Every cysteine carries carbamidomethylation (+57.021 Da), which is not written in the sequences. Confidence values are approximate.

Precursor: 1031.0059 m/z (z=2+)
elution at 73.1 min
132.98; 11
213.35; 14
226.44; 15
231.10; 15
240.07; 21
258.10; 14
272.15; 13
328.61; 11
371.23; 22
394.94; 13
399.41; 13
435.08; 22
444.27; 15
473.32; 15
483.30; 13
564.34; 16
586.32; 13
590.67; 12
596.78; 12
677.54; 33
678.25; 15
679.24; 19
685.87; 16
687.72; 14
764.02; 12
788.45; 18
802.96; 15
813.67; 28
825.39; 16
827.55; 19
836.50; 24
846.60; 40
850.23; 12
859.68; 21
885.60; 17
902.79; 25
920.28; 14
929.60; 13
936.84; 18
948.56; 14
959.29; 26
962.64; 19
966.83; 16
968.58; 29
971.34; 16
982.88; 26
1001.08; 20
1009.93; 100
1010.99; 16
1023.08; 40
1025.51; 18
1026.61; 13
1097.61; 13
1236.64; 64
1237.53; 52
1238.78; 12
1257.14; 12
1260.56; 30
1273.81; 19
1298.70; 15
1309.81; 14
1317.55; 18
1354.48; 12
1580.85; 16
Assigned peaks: 240.07 (b2-H2O), 258.10 (b2), 272.15 (y2), 371.23 (b3), 435.08 (y3), 444.27 (a4), 564.34 (y4), 825.39 (b7), 902.79 (y16^2), 959.29 (y17^2), 968.58 (y8), 1025.51 (y9), 1026.61 (y9 13C), 1236.64 (y11), 1237.53 (y11 13C)
Putative IDs:
  (carb)-TILTTDHPNGGVFTEYPR	probable, 85%
Monoisotopic mass: 2059.9963 Da; Intensity explained: 28%; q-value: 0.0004; Protein's organism: Methylorubrum extorquens; Stretches of unproven order: T4-H7, P8-N9, G11-T14, P17-R18

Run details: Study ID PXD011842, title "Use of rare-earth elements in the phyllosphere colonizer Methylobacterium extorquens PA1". Species: Methylorubrum extorquens PA1. Recorded for this sample: strain: PA1; material: bacterial cells. enzyme=trypsin. Setup: Orbitrap Fusion, HCD. Low-resolution MS/MS; allow 0.5 m/z on fragment masses.